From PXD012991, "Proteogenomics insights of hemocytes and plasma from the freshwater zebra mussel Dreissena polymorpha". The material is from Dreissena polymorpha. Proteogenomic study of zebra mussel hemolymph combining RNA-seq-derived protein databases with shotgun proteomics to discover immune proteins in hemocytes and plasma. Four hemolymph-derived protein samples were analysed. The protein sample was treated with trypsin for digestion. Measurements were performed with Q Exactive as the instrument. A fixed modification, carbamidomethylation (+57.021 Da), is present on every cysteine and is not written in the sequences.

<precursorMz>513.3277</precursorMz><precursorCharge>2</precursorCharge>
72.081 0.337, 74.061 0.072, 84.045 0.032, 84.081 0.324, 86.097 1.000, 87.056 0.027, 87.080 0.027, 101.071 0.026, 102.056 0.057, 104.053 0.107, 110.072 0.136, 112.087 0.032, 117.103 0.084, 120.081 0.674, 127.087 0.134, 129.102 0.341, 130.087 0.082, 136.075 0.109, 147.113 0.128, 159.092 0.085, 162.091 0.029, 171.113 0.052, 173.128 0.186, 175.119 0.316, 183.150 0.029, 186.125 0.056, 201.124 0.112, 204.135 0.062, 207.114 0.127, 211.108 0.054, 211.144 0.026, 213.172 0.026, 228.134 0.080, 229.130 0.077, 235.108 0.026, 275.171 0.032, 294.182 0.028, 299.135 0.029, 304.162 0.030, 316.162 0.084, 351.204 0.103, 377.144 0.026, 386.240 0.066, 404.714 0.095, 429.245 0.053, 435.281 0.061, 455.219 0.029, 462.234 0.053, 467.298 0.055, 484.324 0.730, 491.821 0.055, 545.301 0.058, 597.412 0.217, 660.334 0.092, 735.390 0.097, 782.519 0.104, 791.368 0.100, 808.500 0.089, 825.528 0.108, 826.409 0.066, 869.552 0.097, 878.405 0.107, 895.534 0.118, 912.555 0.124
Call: ISGK(+43.01)IPLVR (90%)
PTMs: carbamylation on K4 | Calculated monoisotopic mass: 1024.6393 Da | Backbone bonds with an ion: 5 of 8 | Organism: Dreissena polymorpha | Stretches of unproven order: G3-K4, P6-V8
Ion assignments: imm(L/I) = 86.10 | y_4 = 484.32 | imm(V) = 72.08 | y_1 = 175.12 | y_5 = 597.41 | a_2 = 173.13 | y_8 = 912.56 | y_8-NH3 = 895.53 | b_2 = 201.12 | y_7 = 825.53 | y_7-NH3 = 808.50 | SGK(+43.01) internal = 316.16 | GK(+43.01) internal = 229.13 | y_4-NH3 = 467.30 | b_4 = 429.25 | imm(R-NH3) = 112.09 | IP-CO internal = 183.15 | IP internal = 211.14